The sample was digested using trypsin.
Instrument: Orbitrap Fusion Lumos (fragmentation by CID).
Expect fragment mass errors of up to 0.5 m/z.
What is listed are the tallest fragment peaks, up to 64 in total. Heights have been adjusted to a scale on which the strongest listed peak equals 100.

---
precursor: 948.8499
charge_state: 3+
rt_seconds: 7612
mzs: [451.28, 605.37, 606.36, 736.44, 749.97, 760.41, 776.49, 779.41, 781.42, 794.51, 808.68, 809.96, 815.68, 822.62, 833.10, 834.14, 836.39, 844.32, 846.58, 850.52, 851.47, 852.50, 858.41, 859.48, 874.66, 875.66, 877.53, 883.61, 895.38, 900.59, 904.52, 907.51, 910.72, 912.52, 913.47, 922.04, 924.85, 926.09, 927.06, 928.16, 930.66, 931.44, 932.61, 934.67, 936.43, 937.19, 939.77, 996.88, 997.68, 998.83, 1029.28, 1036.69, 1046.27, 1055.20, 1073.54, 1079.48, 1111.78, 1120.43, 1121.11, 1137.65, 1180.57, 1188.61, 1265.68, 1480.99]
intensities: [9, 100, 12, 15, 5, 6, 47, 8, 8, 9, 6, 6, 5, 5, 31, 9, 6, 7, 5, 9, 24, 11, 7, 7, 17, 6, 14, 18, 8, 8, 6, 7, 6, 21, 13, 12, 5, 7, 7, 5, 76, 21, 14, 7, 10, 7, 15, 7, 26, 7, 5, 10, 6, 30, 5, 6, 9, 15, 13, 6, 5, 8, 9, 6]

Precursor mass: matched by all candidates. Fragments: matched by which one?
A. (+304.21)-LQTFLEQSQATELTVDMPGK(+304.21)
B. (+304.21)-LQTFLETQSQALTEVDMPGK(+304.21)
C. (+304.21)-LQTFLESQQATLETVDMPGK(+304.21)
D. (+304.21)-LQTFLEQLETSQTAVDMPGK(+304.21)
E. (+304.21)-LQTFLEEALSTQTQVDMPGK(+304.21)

Candidate B: (+304.21)-LQTFLETQSQALTEVDMPGK(+304.21). Tally of matched b and y ions: 8 for A, 13 for B, 9 for C, 8 for D and 8 for E.

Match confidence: 0.99
Matched peaks:
m/z 605.37: y3
m/z 776.49: b11 2+
m/z 833.10: b12 2+
m/z 1055.20: b16 2+
m/z 997.68: b15 2+
m/z 851.47: y5
m/z 883.61: b13 2+
m/z 874.66: b13-H2O 2+
m/z 1120.43: b17 2+ or b7-NH3
m/z 736.44: y4
m/z 606.36: y3 isotope
m/z 852.50: y5 isotope
m/z 1036.69: b6
m/z 451.28: y1
m/z 794.51: b4
m/z 1111.78: b17-H2O 2+
m/z 1265.68: b8
m/z 1188.61: b19-H2O 2+
m/z 907.51: b5
m/z 1079.48: y7
m/z 1480.99: b10
m/z 1137.65: b7
m/z 1180.57: y8